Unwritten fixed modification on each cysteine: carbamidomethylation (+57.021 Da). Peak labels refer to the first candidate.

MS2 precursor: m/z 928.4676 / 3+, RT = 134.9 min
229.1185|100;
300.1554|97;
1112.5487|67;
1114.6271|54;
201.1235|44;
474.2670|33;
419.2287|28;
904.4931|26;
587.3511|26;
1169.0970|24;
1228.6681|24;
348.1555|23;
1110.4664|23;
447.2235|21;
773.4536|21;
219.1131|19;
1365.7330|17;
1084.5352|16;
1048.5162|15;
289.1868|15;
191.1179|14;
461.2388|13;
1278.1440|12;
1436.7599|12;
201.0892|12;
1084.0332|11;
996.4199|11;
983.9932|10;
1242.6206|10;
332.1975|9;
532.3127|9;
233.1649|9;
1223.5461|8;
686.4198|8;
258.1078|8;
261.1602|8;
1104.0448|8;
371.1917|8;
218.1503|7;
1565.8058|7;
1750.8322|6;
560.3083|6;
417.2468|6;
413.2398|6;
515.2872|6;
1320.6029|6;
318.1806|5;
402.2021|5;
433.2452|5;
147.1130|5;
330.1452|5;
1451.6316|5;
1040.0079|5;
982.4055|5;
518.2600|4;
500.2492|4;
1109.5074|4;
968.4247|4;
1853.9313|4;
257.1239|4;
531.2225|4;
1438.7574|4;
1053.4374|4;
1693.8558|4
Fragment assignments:
ion	m/z
y1 +K	147.1130
y2 +A	218.1503
y3 +A	289.1868
y4 +Q	417.2468
y5 +G	474.2670
y6 +L	587.3511
y7 +V	686.4198
y8 +S	773.4536
y9 +M	904.4931
y11 +PI	1114.6271
y12 +N	1228.6681
y13 +H	1365.7330
y14 +A	1436.7599
y15 +E	1565.8058
y16 +Q	1693.8558
y18²⁺ +LC	983.9932
y19²⁺ +E	1048.5162
y20²⁺ +A	1084.0332
y21²⁺ +G	1112.5487
y22²⁺ +L	1169.0970
y23²⁺ +F	1242.6206
y24²⁺ +A	1278.1440
b2 +VE	229.1185
b3 +A	300.1554
b4 +F	447.2235
b5 +L	560.3083
y19-NH3²⁺	1040.0079
y21-NH3²⁺	1104.0448
a2	201.1235
a4	419.2287
a5	532.3127
AF-CO internal	191.1179
EA internal	201.0892
AF internal	219.1131
FL-CO internal	233.1649
GQA internal	257.1239
QE internal	258.1078
FL internal	261.1602
FLG internal	318.1806
EAF-H2O internal	330.1452
AFL internal	332.1975
EAF internal	348.1555
LGAE internal	371.1917
EAFL internal	461.2388
ELCQ internal	531.2225
y20²⁺ iso1	1084.5352
Best match: VEAFLGAELCQEAHNPIMSVLGQAAK 99%
Protein: Glutathione S-transferase theta-2 (Gstt2, P30713)
Location: 197-222

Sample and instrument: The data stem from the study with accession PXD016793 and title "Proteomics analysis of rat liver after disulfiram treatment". This sample is of Rattus norvegicus origin. Experimental condition: strain: Sprague-Dawley; material: liver; treatment: none (standard diet alone); dose: 0 mg/kg body weight; medium: standard diet; time: 12 weeks. The digesting enzyme was trypsin. Recorded with HCD fragmentation (instrument: Q Exactive).